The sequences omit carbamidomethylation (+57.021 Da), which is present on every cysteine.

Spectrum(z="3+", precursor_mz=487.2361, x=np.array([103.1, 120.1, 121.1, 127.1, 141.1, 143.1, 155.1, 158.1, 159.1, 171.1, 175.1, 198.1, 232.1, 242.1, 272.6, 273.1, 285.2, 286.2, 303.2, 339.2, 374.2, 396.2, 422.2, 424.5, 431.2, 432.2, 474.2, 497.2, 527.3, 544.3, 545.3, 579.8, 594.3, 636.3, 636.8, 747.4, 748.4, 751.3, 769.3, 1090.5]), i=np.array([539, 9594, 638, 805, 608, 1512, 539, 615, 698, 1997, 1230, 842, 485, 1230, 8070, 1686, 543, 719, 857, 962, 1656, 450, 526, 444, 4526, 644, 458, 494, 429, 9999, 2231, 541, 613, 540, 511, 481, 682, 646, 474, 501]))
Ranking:
  GLS[Phospho]REPELEPPR: 95%
Modified residues: phosphorylation on S3; Molecular formula: C59H99N18O23P; Precursor mass error: -0.2 ppm; Cleavages seen: 2 of 11; Order not shown by the fragments: G1-L2, S3-P11
Fragment matches: 175.1 y1 | 171.1 b2 | 158.1 y1-NH3 | 636.3 y10-H2O(2+) | 396.2 b4-H3PO4 | 303.2 b5-H2O(2+) | 751.3 b7-H3PO4 | 497.2 b9-H3PO4(2+) | 1090.5 b10-H3PO4 | 143.1 a2

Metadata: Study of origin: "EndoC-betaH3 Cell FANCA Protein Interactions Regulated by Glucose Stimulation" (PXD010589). Sample origin: Homo sapiens. Experimental condition: strain: EndoC-betaH3; material: cell lysate immunoprecipitate; treatment: glucose 20 mM; extract: co-immunoprecipitation eluate, in-gel digest. MS2 resolution: low (0.5 m/z tolerance).